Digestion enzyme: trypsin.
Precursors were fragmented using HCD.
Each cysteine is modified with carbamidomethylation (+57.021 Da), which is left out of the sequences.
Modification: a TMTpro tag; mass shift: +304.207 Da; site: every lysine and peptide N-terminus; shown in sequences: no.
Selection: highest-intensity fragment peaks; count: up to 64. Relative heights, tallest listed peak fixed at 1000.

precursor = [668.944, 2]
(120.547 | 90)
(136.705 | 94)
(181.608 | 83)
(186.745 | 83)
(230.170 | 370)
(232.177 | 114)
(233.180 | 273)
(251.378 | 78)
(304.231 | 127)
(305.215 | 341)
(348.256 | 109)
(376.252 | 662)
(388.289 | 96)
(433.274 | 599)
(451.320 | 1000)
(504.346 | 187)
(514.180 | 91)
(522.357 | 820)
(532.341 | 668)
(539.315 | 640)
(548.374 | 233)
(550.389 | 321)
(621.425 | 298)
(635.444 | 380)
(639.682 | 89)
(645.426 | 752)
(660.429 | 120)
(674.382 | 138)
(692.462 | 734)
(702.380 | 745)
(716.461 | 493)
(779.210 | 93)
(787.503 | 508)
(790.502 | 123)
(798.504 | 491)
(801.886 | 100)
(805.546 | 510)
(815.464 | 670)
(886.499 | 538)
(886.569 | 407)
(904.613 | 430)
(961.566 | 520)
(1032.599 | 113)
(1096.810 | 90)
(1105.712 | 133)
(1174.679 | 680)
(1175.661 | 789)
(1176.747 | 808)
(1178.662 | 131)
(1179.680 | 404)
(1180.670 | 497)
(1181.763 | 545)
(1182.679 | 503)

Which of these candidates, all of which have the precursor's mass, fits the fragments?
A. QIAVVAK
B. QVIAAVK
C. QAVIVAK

Answer: B
Totals of matched b and y ions: 7 for A, 12 for B and 7 for C.

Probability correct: 99%
Marked peaks: y1 at 451.320, y2 at 550.389, y3 at 621.425, y4 at 692.462, y5 at 805.546, y6 at 904.613, b1 at 433.274, b2 at 532.341, b3 at 645.426, b4 at 716.461, b5 at 787.503, b6 at 886.569, a2 at 504.346, parent-NH3^2+ at 660.429, cleaved tag at 305.215